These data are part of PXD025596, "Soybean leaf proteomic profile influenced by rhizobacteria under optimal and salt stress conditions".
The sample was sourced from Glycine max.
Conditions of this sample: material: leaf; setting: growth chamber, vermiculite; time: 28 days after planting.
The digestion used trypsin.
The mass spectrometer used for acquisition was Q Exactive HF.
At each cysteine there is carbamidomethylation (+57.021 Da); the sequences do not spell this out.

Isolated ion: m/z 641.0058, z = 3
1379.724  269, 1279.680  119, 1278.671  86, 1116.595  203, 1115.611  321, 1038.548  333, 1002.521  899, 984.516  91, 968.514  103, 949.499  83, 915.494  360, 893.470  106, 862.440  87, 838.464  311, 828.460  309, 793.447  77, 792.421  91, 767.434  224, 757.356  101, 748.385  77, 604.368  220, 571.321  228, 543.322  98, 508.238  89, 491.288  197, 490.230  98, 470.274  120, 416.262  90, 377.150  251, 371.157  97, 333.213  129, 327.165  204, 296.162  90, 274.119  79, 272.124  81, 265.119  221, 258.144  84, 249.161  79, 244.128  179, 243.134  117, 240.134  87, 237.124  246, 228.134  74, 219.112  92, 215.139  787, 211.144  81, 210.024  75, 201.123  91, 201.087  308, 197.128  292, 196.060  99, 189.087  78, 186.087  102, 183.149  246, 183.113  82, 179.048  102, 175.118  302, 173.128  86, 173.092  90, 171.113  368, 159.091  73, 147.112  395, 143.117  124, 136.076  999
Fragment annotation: 136.076 imm Y, 143.117 a2+, 147.112 y1+, 171.113 b2+, 240.134 int(GVT-H2O), 244.128 int(SGV), 258.144 int(GVT), 333.213 y3+, 470.274 y4+, 571.321 y5+, 828.460 y8+, 915.494 y9+, 984.516 y10-H2O+, 1002.521 y10+, 1115.611 y11+, 1278.671 y12+, 1279.680 y12+ iso1, 1379.724 y13+
Peptide candidates:
1) IGQSGVTYISSGSLTHSVK - firm, 98%
Formula: C83H137N23O29
Monoisotopic mass: 1919.9953 Da
Precursor error: +0.2 ppm
Matched intensity: 42%
Cleavages seen: 11 of 18
Precursor neutral mass: 1919.996 Da